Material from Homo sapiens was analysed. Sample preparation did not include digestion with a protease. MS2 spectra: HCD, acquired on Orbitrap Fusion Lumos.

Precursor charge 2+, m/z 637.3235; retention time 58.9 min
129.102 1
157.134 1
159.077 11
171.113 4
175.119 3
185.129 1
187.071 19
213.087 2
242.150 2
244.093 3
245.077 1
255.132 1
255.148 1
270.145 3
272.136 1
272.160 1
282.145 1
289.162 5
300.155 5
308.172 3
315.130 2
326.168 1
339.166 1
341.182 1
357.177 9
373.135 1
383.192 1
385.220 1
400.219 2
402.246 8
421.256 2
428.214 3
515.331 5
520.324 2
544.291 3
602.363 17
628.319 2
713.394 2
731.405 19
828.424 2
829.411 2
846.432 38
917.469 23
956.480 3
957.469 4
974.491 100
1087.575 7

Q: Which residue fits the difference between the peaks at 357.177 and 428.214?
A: The separation is 71.037, consistent with alanine (A) at residue mass 71.037.

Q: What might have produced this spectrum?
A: DALGADESLLNR
Chance of being right: 0.99
Close rivals: nothing close

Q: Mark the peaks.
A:
175.119	y1
289.162	y2
402.246	y3
515.331	y4
602.363	y5
731.405	y6
846.432	y7
917.469	y8
974.491	y9
1087.575	y10
544.291	y10^2
187.071	b2
300.155	b3
357.177	b4
428.214	b5
272.136	y2-17
385.220	y3-17
713.394	y6-18
828.424	y7-18
829.411	y7-17
956.480	y9-18
957.469	y9-17
282.145	b3-18
339.166	b4-18
159.077	a2
272.160	a3
400.219	a5
628.319	parent-18^2
157.134	int(AL-28)
171.113	int(LG)
185.129	int(AL)
242.150	int(ALG)
244.093	int(GAD)
245.077	int(DE)
373.135	int(GADE)

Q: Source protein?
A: Serine/threonine-protein phosphatase 6 regulatory subunit 1 (PPP6R1, Q9UPN7), residues 94 to 105.

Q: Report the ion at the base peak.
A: That's y9 at m/z 974.491, in other words the last 9 residues (GADESLLNR), charge 1+.

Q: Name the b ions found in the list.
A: b2, b3, b4 and b5.